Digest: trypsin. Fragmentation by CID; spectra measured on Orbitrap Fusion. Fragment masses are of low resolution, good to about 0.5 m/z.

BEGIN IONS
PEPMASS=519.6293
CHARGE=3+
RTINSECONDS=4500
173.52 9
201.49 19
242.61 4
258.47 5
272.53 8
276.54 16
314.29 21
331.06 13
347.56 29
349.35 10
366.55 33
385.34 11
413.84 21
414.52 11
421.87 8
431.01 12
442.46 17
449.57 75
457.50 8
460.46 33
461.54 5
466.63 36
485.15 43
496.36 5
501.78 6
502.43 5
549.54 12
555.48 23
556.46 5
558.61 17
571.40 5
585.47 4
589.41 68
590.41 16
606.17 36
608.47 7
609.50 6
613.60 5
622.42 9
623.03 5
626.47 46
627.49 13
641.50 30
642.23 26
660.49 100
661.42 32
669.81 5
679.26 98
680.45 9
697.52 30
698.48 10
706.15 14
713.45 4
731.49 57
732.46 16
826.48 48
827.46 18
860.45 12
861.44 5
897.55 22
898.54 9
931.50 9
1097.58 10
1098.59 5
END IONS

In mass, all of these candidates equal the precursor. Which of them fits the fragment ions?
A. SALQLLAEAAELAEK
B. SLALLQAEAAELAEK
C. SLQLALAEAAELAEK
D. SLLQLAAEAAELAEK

The answer is D.

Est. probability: 0.99
Ion assignments: b3 314.29; y6(2+) 331.06; b7(2+) 349.35; y7(2+) 366.55; b8(2+) 413.84; y8-H2O(2+) 421.87; y8(2+) 431.01; b9(2+) 449.57; y9-H2O(2+) 457.50; y4 460.46; y4 13C 461.54; y9(2+) 466.63; b10(2+) 485.15; y10(2+) 501.78; b11(2+) or y11-H2O(2+) 549.54; b5 555.48; b5 13C 556.46; y11(2+) 558.61; y5-H2O 571.40; y5 589.41; y5 13C 590.41; b12(2+) 606.17; b6-H2O 608.47; y12-H2O(2+) 613.60; y12(2+) 622.42; b6 626.47; b6 13C 627.49; b13(2+) 641.50; y6 660.49; y6 13C 661.42; y13(2+) 679.26; b7 697.52; b7 13C 698.48; b14(2+) 706.15; y7-H2O 713.45; y7 731.49; y7 13C 732.46; b8 826.48; b8 13C 827.46; y8 860.45; y8 13C 861.44; b9 897.55; b9 13C 898.54; y9 931.50; b11 1097.58; b11 13C 1098.59